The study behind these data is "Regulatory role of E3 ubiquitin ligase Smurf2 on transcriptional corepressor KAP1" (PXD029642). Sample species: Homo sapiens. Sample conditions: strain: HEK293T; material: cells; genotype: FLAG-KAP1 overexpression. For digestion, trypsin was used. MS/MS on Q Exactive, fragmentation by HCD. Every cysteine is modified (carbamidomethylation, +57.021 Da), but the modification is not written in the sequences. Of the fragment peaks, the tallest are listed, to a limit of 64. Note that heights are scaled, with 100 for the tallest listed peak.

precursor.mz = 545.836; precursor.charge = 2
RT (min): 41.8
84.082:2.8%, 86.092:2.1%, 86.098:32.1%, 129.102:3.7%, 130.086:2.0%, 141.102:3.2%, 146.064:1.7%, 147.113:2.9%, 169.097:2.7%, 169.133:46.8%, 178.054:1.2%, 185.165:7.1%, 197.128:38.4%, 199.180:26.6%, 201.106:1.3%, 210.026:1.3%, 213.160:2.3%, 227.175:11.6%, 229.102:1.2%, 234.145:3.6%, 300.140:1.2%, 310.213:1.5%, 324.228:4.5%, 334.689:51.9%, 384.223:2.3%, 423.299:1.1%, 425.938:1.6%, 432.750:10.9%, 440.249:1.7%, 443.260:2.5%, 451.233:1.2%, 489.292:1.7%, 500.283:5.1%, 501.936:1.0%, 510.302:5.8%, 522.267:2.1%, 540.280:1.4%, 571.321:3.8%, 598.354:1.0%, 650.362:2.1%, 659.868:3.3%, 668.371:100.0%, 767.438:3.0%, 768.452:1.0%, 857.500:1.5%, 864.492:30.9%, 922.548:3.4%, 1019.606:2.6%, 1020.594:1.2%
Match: LLPVPAGPQAK 99%
Formula: C51H87N13O13
Bonds covered: 8 of 10
Taxon: Homo sapiens
Measured neutral mass: 1089.657 Da
Residues whose order the peaks leave open: P8-A10
Identified fragments:
147.113 → y1
443.260 → y4
500.283 → y5
571.321 → y6
668.371 → y7
334.689 → y7++
767.438 → y8
384.223 → y8++
864.492 → y9
432.750 → y9++
489.292 → y10++
227.175 → b2
324.228 → b3
423.299 → b4
129.102 → y1-H2O
130.086 → y1-NH3
199.180 → a2
141.102 → int. PA-CO
169.097 → int. PA
169.133 → int. PV-CO
197.128 → int. PV
310.213 → int. LPV
522.267 → int. PAGPQA
86.098 → immonium L/I